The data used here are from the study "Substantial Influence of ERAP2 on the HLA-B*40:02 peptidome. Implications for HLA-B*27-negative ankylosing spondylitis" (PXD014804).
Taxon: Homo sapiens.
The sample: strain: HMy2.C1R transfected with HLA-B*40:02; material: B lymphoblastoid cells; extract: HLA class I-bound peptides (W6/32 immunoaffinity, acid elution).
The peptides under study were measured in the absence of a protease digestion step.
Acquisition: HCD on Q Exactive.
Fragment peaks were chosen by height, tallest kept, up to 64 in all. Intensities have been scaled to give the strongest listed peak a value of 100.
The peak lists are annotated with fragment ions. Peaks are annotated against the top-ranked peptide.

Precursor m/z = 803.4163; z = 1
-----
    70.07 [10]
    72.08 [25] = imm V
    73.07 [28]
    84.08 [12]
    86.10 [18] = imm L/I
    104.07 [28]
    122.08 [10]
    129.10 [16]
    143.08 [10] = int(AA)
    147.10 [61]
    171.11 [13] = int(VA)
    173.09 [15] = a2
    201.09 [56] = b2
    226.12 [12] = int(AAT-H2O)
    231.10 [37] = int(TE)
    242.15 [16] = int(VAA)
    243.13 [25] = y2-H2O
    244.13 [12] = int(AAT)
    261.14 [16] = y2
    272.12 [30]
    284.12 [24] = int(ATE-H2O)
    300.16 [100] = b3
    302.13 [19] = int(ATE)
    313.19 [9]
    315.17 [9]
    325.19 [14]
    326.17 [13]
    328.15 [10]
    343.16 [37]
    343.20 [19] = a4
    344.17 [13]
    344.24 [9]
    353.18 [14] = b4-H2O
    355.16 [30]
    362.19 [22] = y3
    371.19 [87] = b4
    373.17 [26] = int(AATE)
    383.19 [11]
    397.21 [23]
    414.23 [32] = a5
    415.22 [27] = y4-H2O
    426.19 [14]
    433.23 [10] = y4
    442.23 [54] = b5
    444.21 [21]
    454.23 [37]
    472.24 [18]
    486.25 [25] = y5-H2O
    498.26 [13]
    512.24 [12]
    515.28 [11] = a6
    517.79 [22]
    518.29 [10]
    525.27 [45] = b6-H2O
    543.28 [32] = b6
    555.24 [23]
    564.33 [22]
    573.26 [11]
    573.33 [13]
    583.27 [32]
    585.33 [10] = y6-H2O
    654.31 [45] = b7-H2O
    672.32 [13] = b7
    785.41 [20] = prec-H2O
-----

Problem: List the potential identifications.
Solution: AEVAATEI, probability 98%

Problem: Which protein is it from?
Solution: Heterogeneous nuclear ribonucleoprotein M (HNRNPM, P52272), residues 9 to 16.

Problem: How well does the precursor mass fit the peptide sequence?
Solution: The error is +2.2 ppm relative to the theoretical m/z of 803.4145.

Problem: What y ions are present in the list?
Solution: y2, y3 and y4.